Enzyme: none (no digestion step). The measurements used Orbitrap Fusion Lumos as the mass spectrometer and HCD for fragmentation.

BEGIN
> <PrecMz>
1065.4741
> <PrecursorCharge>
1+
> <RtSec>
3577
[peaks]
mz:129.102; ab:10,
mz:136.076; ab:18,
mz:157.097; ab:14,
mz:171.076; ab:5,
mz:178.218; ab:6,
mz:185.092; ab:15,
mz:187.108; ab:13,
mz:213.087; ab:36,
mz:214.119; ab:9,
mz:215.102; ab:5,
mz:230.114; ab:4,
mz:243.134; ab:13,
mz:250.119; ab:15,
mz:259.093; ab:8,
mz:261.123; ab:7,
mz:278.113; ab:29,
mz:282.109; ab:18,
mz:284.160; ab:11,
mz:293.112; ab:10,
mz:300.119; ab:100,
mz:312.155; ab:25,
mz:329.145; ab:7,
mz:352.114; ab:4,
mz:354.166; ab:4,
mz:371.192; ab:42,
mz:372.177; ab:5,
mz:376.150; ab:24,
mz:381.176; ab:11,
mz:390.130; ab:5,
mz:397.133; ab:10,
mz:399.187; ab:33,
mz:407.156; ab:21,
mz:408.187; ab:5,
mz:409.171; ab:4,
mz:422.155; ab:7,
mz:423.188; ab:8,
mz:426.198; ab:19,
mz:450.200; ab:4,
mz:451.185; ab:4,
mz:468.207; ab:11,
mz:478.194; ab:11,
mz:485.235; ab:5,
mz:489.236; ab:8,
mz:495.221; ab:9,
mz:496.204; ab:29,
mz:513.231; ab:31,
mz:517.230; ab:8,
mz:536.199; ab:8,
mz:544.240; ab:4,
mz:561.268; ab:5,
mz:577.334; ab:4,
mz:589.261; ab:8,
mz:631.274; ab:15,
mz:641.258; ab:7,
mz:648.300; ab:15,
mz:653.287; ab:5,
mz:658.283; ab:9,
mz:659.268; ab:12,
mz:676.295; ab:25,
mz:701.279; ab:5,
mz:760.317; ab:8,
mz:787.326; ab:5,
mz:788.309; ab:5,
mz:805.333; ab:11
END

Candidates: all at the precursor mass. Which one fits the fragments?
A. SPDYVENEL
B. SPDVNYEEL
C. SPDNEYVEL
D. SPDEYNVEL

Final answer: B, SPDVNYEEL. A count of matched b and y ions gives 3 for A, 6 for B, 3 for C and 3 for D.

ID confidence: very strong, 99%
Fragment assignments:
b3	300.119
a4	371.192
b4	399.187
b5	513.231
b5-NH3	496.204
internal PDV	312.155
b6	676.295
internal NYE	407.156
internal PDVN	426.198
imm Y	136.076
b2	185.092
a6	648.300
a2	157.097
y2-H2O	243.134
b6-NH3	659.268
b4-H2O	381.176
b7	805.333
b6-H2O	658.283
b5-H2O	495.221
internal PDVNY	589.261
internal NYEE	536.199
internal YEE	422.155
internal DVN	329.145
a5	485.235
b7-NH3	788.309
b7-H2O	787.326
y3-H2O	372.177